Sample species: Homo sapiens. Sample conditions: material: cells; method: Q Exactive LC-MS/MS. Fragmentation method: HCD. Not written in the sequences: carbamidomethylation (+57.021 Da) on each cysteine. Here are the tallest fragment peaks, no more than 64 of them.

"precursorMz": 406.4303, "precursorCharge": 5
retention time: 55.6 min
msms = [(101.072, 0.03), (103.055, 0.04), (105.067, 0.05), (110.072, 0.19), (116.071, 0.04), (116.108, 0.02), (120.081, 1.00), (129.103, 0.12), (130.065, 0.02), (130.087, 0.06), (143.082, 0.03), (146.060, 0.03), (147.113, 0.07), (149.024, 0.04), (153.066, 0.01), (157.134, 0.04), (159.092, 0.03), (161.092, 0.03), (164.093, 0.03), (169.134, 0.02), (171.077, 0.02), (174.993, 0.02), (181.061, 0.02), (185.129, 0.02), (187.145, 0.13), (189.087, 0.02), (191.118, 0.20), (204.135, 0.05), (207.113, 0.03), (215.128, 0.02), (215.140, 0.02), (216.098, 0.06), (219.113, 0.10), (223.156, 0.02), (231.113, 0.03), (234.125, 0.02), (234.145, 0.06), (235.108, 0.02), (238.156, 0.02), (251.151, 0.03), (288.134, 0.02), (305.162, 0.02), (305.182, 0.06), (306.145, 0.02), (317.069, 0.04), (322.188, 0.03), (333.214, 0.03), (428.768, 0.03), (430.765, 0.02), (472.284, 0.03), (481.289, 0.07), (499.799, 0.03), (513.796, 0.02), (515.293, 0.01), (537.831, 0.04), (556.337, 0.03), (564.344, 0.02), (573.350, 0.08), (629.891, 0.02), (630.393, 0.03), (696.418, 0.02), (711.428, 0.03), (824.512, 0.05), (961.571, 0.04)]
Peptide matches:
1. AFSQFSTLALHLRIHTGK selected as M+1 [90%]
Modified residues: none; Formula: C93H147N27O24; Theoretical neutral mass: 2026.1112 Da; Cleavages seen: 11 of 17; Observed mass: 2027.115 Da (M+1 peak)
Peaks accounted for: immonium F (120.081); a2+ (191.118); immonium H (110.072); internal TL-CO (187.145); y1-H2O+ (129.103); b2+ (219.113); y10++ (573.350); y1+ (147.113); y8++ (481.289); y1-NH3+ (130.087); internal SQ (216.098); y3+ (305.182); y2+ (204.135); y7+ (824.512); internal LA-CO (157.134); y8+ (961.571); y9++ (537.831); immonium Q (101.072); internal ALH (322.188); internal LH (251.151); y11++ isotope (630.393); y8-H2O++ (472.284); internal FS-CO (207.113); internal ST-CO (161.092); y6+ (711.428); y10-H2O++ (564.344); internal ST (189.087); internal TL (215.140); y11++ (629.891); b3+ (306.145); internal LA (185.129); internal FS (235.108); internal ST-H2O (171.077); internal LH-CO (223.156); b3-H2O+ (288.134)